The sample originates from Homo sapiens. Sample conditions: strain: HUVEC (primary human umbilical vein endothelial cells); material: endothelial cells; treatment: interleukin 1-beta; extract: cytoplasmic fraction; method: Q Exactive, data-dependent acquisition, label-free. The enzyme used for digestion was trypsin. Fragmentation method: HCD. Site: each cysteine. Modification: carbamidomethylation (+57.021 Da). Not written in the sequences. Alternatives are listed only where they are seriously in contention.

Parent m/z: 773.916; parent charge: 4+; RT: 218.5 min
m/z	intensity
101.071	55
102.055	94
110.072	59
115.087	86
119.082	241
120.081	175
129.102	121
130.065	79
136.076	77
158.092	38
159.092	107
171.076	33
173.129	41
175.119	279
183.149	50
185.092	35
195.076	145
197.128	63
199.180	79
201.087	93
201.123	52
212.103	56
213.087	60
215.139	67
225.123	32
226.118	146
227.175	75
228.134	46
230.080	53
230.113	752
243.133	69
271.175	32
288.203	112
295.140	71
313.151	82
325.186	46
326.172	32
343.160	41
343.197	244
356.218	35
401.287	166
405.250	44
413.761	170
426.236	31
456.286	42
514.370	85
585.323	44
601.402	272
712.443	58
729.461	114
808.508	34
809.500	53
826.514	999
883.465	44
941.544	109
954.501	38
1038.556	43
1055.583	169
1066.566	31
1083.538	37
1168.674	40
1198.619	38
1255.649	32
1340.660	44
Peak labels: 175.12 is y(1); 288.20 is y(2); 401.29 is y(3); 514.37 is y(4); 601.40 is y(5); 729.46 is y(6); 826.51 is y(7); 413.76 is y(7)^2; 941.54 is y(8); 1055.58 is y(9); 1168.67 is y(10); 230.11 is b(2); 343.20 is b(3); 456.29 is b(4); 585.32 is b(5); 1198.62 is b(10); 1255.65 is b(11); 158.09 is y(1)-17; 271.18 is y(2)-17; 808.51 is y(7)-18; 405.25 is y(7)-17^2; 1038.56 is y(9)-17; 212.10 is b(2)-18; 213.09 is b(2)-17; 325.19 is b(3)-18; 326.17 is b(3)-17; 173.13 is int(SI-28); 197.13 is int(IT-18); 199.18 is int(IL-28); 201.09 is int(AE); 201.12 is int(SI); 215.14 is int(IT); 225.12 is int(LE-18); 226.12 is int(PQ); 227.18 is int(IL); 228.13 is int(LN); 243.13 is int(LE); 295.14 is int(PQS-18); 313.15 is int(PQS); 343.16 is int(LND); 356.22 is int(ILE); 426.24 is int(PQSI); 101.07 is Imm-Q; 102.06 is Imm-E; 159.09 is Imm-W
Hits:
  TQILEWAAERGPITSAAELNDPQSILLR (confidence 99%)
Elemental formula: C136H222N38O44
Theoretical neutral mass: 3091.6302 Da
Bond coverage: 16 of 27
Protein match: Endoglin (ENG, P17813)
Organism: Homo sapiens
Observed mass: 3091.635 Da